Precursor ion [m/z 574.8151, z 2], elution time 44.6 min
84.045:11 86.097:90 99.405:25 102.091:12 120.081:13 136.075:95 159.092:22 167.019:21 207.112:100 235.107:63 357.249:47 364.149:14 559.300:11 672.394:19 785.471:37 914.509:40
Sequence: AYEILSDPIK - 99%
Modified residues: none; Theoretical neutral mass: 1147.6125 Da; Mass error: +2.7 ppm; Matched intensity: 85%; Cleavages seen: 5 of 9
Annotation:
84.045 11 immonium E-H2O
86.097 90 immonium L/I
99.405 25 none
102.091 12 none
120.081 13 none
136.075 95 immonium Y
159.092 22 none
167.019 21 none
207.112 100 a2+
235.107 63 b2+
357.249 47 y3+
364.149 14 b3+
559.300 11 y5+
672.394 19 y6+
785.471 37 y7+
914.509 40 y8+

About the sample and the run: Sample organism: Xenopus laevis. Enzymatic digestion was performed using trypsin. Mass spectrometer used: Q Exactive Plus.